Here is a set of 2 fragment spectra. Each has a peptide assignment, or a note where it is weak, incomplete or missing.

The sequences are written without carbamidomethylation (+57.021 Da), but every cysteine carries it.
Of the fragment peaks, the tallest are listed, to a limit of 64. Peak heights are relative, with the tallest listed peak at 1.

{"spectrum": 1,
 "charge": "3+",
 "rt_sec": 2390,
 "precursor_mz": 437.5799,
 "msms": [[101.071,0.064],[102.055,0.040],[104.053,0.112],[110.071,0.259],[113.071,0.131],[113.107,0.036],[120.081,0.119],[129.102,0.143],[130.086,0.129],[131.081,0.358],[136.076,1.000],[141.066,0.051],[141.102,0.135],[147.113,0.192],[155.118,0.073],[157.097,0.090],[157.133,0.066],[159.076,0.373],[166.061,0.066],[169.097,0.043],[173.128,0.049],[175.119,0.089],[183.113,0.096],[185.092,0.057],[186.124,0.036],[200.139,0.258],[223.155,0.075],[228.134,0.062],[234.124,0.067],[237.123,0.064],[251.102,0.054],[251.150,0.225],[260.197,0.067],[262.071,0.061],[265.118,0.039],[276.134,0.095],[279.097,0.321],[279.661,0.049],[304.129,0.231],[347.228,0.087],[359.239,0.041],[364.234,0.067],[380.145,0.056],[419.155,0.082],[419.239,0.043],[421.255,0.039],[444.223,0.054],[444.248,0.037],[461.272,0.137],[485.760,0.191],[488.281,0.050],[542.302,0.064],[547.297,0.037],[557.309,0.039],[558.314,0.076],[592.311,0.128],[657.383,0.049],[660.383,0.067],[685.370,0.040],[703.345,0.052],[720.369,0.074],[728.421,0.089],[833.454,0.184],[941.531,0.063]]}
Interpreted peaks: y1 at 175.119, y3 at 359.239, y4 at 488.281, y8++ at 542.302, b2 at 228.134, b4 at 547.297, b5 at 660.383, a2 at 200.139, imm E at 102.055, imm Y at 136.076
Sequence: INRYIYEIAR 75%

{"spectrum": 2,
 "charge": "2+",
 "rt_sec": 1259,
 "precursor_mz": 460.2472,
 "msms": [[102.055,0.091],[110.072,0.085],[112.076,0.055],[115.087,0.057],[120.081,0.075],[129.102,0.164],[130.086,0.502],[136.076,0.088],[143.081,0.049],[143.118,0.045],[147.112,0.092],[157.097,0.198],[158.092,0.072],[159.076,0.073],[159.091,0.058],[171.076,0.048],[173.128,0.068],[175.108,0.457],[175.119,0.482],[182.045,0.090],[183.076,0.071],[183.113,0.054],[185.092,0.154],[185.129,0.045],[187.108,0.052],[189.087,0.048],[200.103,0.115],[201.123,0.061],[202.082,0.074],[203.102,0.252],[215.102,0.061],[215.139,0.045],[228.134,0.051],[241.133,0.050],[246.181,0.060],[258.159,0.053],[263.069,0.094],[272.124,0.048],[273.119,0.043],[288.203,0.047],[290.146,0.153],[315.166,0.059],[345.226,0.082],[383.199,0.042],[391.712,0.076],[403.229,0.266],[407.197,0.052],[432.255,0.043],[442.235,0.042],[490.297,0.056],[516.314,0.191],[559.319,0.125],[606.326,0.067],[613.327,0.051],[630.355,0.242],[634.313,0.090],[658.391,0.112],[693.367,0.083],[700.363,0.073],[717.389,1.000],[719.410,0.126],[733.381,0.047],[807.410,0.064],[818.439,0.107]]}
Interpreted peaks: y1 at 175.119, y2 at 290.146, y3 at 403.229, y4 at 516.314, y6 at 717.389, y7 at 818.439, b2 at 203.102, y1-NH3 at 158.092, y2-NH3 at 273.119, y6-NH3 at 700.363, b2-H2O at 185.092, b3-H2O at 272.124, a2 at 175.108, int(TS-H2O) at 171.076, int(TS) at 189.087, int(SN) at 202.082, int(NL) at 228.134, int(SNL) at 315.166
Sequence: TTSNLLDR 99%
Bonds covered: 6 of 7
Termini: one end was not made by the enzyme

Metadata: Protease used: trypsin. Which instrument? Q Exactive HF-X.